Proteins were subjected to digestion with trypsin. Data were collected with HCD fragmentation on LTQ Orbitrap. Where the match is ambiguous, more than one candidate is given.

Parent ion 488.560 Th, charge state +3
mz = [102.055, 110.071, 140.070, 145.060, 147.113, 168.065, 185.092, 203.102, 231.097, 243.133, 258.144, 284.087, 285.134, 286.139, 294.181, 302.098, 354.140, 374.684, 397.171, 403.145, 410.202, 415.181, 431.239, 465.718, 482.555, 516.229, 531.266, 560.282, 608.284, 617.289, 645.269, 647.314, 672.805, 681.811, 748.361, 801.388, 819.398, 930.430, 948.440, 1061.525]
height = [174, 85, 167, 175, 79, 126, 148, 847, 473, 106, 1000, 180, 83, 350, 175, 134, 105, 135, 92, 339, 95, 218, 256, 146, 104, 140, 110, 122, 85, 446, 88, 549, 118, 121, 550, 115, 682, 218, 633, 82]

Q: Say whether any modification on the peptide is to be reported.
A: Yes, this peptide carries carbamidomethylation on D3.

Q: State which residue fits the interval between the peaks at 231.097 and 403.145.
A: The gap comes to 172.048. The residue that fits is aspartate (D) with carbamidomethylation, residue mass 172.048.

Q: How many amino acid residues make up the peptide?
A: It has 12 residues.

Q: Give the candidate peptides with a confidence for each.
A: TED(+57.02)LEATSEHFK (90%)

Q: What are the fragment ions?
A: int D(+57.02)L-CO = 258.14, a2 = 203.10, y7 = 819.40, y8 = 948.44, y6 = 748.36, y5 = 647.31, b2 = 231.10, y10++ = 617.29, int D(+57.02)L = 286.14, b3 = 403.15, y3 = 431.24, y8-H2O = 930.43, int ED(+57.02)L = 415.18, int ED(+57.02)-H2O = 284.09, y2 = 294.18, imm. E = 102.06, y8-H2O++ = 465.72, b4 = 516.23, y6++ = 374.68, int ED(+57.02) = 302.10, y4 = 560.28, y11++ = 681.81, y11-H2O++ = 672.81, y7-H2O = 801.39, y9++ = 531.27, int LE = 243.13, int SEH = 354.14, precursor-H2O+++ = 482.56, y7++ = 410.20, int ED(+57.02)L-H2O = 397.17, b5 = 645.27, y10-H2O++ = 608.28, imm. H = 110.07, int HF = 285.13, y9 = 1061.53, y1 = 147.11

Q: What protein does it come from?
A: Vesicle-associated membrane protein 8 (VAMP8, Q9BV40), residues 48 to 59.

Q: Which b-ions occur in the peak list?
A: b2, b3, b4 and b5.

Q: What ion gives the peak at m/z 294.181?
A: That peak, m/z 294.181, is y2: the last 2 residues (FK), charge 1+.

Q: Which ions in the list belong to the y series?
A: y1, y2, y3, y4, y5, y6, y7, y8, y9, y10 and y11.